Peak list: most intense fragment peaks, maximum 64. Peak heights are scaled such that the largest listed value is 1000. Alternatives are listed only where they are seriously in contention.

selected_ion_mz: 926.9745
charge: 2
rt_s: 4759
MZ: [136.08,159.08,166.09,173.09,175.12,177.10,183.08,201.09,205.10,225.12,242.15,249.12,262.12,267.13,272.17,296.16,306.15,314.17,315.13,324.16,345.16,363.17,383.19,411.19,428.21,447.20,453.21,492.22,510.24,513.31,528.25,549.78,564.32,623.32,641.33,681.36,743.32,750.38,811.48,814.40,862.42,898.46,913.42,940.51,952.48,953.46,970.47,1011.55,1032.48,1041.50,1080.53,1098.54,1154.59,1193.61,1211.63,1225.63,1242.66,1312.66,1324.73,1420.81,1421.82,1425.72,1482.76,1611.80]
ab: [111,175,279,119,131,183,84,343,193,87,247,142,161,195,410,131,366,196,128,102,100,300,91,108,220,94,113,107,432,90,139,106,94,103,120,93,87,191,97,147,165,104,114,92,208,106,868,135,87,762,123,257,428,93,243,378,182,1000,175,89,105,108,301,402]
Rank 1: IQEGISALAGYGELFER
How sure: 99%
Modifications: none; Elemental formula: C83H129N21O27; Theoretical neutral mass: 1851.9367 Da; Precursor mass error: -1.2 ppm; Cleavages seen: 12 of 16; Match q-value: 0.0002; Source protein: Propionyl-CoA carboxylase beta chain (PBR_1932, D8DWA4); Position in protein: 136-152; Taxon: Segatella baroniae; Stretches of unproven order: I1-Q2, G12-E13, L14-E16
Marked peaks: 175.12 y1+; 564.32 y4+; 750.38 y6+; 970.47 y8+; 1041.50 y9+; 1154.59 y10+; 1225.63 y11+; 1312.66 y12+; 1482.76 y14+; 1611.80 y15+; 242.15 b2+; 428.21 b4+; 940.51 b10+; 225.12 b2-NH3+; 411.19 b4-NH3+; 681.36 b7-H2O+; 159.08 int SA; 315.13 int QEG; 136.08 imm. Y

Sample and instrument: organism=Segatella baroniae B14. Proteins were digested with trypsin. Instrument = Q Exactive HF; fragmentation = HCD.